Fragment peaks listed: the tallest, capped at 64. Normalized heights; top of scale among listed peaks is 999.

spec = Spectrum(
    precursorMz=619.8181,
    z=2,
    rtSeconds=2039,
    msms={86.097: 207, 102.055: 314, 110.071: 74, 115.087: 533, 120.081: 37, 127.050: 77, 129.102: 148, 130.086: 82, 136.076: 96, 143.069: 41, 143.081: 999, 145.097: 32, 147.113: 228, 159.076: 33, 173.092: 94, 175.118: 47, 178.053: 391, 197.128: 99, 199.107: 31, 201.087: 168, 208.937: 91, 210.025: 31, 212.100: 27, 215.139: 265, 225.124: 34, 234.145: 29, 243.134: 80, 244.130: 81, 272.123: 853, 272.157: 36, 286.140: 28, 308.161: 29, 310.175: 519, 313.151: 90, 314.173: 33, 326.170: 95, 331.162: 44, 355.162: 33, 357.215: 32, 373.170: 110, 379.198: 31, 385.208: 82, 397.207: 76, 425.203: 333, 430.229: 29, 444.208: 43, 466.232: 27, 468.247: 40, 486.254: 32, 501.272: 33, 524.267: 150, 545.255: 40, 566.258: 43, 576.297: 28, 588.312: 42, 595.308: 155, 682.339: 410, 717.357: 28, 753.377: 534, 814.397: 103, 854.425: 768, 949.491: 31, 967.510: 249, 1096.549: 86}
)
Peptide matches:
#1 AAELTASAVDYK [0.99]
Modified residues: none
Elemental formula: C54H87N13O20
Source protein: Carnitine O-acetyltransferase (RAM_35440, A0A9R0P3K1)
Neutral mass: 1237.622 Da
Annotated peaks: 147.11 -> y1 +K, 310.18 -> y2 +Y, 425.20 -> y3 +D, 524.27 -> y4 +V, 595.31 -> y5 +A, 682.34 -> y6 +S, 753.38 -> y7 +A, 854.43 -> y8 +T, 967.51 -> y9 +L, 1096.55 -> y10 +E, 143.08 -> b2 +AA, 272.12 -> b3 +E, 385.21 -> b4 +L, 486.25 -> b5 +T, 129.10 -> y1-H2O, 130.09 -> y1-NH3, 949.49 -> y9-H2O, 468.25 -> b5-H2O, 115.09 -> a2, 244.13 -> a3, 357.22 -> a4, 145.10 -> int TA-CO, 159.08 -> int AS, 173.09 -> int TA, 197.13 -> int LT-H2O, 201.09 -> int AE, 215.14 -> int LT, 225.12 -> int EL-H2O, 243.13 -> int EL, 286.14 -> int AVD, 314.17 -> int AEL, 331.16 -> int TASA, 373.17 -> int SAVD, 86.10 -> Imm-L/I, 102.06 -> Imm-E, 136.08 -> Imm-Y

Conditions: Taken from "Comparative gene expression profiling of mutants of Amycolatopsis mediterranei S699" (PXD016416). Species: Amycolatopsis mediterranei S699. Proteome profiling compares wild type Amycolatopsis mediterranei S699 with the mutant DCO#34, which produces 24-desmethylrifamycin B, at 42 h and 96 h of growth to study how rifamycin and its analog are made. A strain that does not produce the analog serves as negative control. Proteins were cut into peptides with trypsin. Tandem mass spectra were obtained on Q Exactive.